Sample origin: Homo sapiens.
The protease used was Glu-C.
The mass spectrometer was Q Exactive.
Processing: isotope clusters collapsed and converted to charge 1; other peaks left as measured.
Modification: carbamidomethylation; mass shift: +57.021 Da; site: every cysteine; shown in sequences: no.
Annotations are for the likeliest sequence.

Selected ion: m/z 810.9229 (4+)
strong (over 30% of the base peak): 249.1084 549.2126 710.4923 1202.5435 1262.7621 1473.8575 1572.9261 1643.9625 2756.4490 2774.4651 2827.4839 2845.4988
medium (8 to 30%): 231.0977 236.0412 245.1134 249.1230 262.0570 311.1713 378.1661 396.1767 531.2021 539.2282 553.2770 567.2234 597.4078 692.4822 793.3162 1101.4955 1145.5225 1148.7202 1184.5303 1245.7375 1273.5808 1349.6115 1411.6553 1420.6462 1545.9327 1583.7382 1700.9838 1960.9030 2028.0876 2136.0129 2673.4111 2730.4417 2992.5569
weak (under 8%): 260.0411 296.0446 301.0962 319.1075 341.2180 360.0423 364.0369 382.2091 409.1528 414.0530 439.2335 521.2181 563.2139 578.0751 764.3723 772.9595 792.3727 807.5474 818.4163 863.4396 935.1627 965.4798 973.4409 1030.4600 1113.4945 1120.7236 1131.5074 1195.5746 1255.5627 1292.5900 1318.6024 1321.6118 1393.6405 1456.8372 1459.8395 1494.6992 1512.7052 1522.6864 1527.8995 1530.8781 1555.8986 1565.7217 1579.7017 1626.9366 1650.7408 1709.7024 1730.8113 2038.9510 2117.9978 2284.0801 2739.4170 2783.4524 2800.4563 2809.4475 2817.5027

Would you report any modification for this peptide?
No modifications to list.

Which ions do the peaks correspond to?
231.0977 (y2-H2O), 249.1084 (y2), 249.1230 (internal-FT), 311.1713 (internal-PNV), 341.2180 (b3), 378.1661 (y3-H2O), 382.2091 (internal-PNVA), 396.1767 (y3), 439.2335 (internal-PPPF), 553.2770 (internal-PPPFN), 597.4078 (b5), 692.4822 (b6-H2O), 710.4923 (b6), 807.5474 (b7), 1120.7236 (a10), 1148.7202 (b10), 1195.5746 (y10-H2O), 1245.7375 (b11-NH3), 1262.7621 (b11), 1456.8372 (b13-NH3), 1473.8575 (b13), 1522.6864 (y13-H2O), 1555.8986 (b14-NH3), 1572.9261 (b14), 1579.7017 (y14-H2O), 1626.9366 (b15-NH3), 1643.9625 (b15), 1650.7408 (y15-H2O), 1700.9838 (b16), 1960.9030 (y18-H2O), 2028.0876 (b19), 2673.4111 (b24), 2756.4490 (b25-H2O), 2774.4651 (b25), 2817.5027 (a26), 2827.4839 (b26-H2O), 2845.4988 (b26), 2992.5569 (b27)

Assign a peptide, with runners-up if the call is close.
LVQKKIPPPFNPNVAGPDDIRNFDTAFTE (99%)

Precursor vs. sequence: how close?
The calculated m/z is 810.9227, so the error is +0.3 ppm.